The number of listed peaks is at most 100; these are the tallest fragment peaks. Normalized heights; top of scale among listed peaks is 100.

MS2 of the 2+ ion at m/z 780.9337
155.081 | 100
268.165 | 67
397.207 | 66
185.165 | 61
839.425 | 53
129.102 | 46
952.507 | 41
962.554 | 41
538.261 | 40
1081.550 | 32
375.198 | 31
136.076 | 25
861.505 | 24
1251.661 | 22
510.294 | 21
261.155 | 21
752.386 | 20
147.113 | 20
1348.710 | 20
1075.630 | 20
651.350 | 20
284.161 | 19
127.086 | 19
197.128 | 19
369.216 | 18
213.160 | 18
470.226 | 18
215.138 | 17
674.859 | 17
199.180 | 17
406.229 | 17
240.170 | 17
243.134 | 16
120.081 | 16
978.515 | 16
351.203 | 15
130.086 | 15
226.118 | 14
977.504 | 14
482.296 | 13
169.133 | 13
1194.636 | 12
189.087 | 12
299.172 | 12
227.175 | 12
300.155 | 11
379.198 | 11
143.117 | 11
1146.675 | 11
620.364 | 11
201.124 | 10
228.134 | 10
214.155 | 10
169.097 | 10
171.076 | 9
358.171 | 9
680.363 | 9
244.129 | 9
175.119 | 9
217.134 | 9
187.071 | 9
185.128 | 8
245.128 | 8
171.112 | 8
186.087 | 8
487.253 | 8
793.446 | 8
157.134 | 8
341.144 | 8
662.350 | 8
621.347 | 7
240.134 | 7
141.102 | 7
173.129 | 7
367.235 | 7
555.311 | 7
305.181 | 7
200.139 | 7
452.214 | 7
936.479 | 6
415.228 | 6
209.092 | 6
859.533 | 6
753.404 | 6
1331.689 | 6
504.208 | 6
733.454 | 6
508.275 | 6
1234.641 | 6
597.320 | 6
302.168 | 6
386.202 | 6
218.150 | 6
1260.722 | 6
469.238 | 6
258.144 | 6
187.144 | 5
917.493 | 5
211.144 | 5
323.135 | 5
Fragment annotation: y1-H2O = 129.102, y1-NH3 = 130.086, imm Y = 136.076, y1 = 147.113, a2 = 185.165, b2 = 213.160, y2-NH3 = 244.129, y2 = 261.155, internal IPG = 268.165, internal GLE = 300.155, y3-NH3 = 358.171, b4 = 367.235, y3 = 375.198, internal PGLE = 397.207, internal PGLEL = 510.294, y4 = 538.261, internal PGLELS = 597.320, y5 = 651.350, y12++ = 674.859, y6 = 752.386, y7 = 839.425, y8 = 952.507, y9 = 1081.550, y10 = 1194.636, y11-NH3 = 1234.641, y11 = 1251.661, y12-NH3 = 1331.689, y12 = 1348.710
ID: VIPGLELSTLYNNK (confident)
Modified residues: none | Formula: C71H117N17O22 | Error: -2.0 ppm | Share of listed intensity explained: 46% | Bonds covered: 12 of 13 | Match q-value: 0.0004 | Order not shown by the fragments: V1-I2

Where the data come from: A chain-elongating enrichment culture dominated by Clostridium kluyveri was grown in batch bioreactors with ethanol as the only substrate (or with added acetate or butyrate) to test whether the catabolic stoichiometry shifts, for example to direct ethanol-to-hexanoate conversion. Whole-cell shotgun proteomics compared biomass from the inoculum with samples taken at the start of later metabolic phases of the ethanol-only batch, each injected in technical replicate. Experimental condition: organism: Clostridium kluyveri-dominated enrichment culture; material: cell pellet; medium: mineral medium. Digestion protease: trypsin. Recorded with HCD fragmentation (instrument: Q Exactive).